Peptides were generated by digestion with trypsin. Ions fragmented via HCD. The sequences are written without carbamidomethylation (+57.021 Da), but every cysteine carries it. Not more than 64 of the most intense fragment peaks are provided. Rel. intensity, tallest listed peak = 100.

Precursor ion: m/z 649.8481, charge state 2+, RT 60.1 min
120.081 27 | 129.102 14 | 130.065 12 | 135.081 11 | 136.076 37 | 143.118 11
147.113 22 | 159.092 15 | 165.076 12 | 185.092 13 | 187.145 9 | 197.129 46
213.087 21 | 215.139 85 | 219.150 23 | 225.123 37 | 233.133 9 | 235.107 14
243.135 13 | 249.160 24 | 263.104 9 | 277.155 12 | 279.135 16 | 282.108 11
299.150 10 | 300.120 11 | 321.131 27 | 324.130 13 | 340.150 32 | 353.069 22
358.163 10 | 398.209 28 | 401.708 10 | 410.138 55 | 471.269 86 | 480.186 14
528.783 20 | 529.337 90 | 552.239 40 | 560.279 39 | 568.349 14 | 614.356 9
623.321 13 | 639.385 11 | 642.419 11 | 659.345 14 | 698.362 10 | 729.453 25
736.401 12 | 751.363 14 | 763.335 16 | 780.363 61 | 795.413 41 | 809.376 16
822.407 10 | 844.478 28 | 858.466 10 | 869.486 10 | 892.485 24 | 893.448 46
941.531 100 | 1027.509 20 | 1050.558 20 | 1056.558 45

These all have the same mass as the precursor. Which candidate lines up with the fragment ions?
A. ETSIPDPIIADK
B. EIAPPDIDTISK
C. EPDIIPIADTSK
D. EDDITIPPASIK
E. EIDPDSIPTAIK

Best fit: E

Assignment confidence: almost certain
Matched peaks:
129.10 y1-H2O
147.11 y1
185.09 DP-CO internal
213.09 DP internal
215.14 a2
225.12 b2-H2O
243.14 b2
282.11 PDS-H2O internal
300.12 PDS internal
340.15 b3-H2O
358.16 b3
471.27 y9++
528.78 y10++
529.34 y5
642.42 y6
729.45 y7
844.48 y8
941.53 y9
1056.56 y10